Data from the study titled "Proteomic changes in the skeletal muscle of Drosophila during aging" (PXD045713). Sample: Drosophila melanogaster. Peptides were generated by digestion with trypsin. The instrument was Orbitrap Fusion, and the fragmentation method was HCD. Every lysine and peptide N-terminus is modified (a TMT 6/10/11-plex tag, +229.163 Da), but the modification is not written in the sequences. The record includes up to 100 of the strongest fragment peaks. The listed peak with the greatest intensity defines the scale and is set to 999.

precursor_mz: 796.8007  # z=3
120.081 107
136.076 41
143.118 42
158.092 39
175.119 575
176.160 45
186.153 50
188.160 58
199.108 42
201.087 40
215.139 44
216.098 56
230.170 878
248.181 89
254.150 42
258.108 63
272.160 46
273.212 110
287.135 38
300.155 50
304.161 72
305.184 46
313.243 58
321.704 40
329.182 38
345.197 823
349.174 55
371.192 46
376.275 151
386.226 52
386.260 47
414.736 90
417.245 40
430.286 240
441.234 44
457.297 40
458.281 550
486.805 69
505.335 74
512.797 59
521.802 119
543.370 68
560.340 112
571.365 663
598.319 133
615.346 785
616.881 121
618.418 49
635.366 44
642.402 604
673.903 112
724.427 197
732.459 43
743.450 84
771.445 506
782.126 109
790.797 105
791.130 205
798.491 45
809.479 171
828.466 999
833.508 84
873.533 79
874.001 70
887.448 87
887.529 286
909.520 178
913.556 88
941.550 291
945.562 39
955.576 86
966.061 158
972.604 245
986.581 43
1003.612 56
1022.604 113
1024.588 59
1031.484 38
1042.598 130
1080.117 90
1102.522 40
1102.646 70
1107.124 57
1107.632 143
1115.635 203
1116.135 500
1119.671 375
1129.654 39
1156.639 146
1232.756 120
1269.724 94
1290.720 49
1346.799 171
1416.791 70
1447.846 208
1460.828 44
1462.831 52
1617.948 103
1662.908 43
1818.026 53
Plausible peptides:
  DILAEGITNLFKPTIER	99%
Mods: only the fixed ones
Formula: C103[13C]8H184N24[15N]2O31
Calculated monoisotopic mass: 2387.3830 Da
Matched intensity: 81%
Bond coverage: 15 of 16
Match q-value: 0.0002
Source protein: SNAPIN protein homolog (Snapin, Q9VQF9)
Protein's organism: Drosophila melanogaster
Precursor neutral mass: 2387.380 Da
Fragment ions: 175.119 y1; 304.161 y2; 417.245 y3; 615.346 y5; 972.604 y6; 486.805 y6 2+; 1119.671 y7; 560.340 y7 2+; 1232.756 y8; 616.881 y8 2+; 1346.799 y9; 673.903 y9 2+; 1447.846 y10; 724.427 y10 2+; 1617.948 y12; 809.479 y12 2+; 874.001 y13 2+; 1818.026 y14; 909.520 y14 2+; 966.061 y15 2+; 1022.604 y16 2+; 345.197 b1; 458.281 b2; 571.365 b3; 642.402 b4; 771.445 b5; 828.466 b6; 941.550 b7; 1042.598 b8; 1156.639 b9; 1269.724 b10; 1416.791 b11; 887.529 b12 2+; 986.581 b14 2+; 1107.632 b16 2+; 158.092 y1-NH3; 287.135 y2-NH3; 598.319 y5-NH3; 955.576 y6-NH3; 1102.646 y7-NH3; 1024.588 b8-H2O; 430.286 a2; 543.370 a3; 743.450 a5; 913.556 a7; 790.797 precursor-H2O 3+; 791.130 precursor-NH3 3+; 199.108 PT internal; 201.087 AE internal; 215.139 IT internal; 216.098 TN internal; 254.150 GIT-H2O internal; 258.108 AEG internal; 272.160 GIT internal; 300.155 EGI internal; 329.182 ITN internal; 371.192 LAEG internal; 441.234 PTIE internal; 505.335 FK internal; 618.418 LFK internal; 732.459 NLFK internal; 120.081 immonium F; 230.170 cleaved tag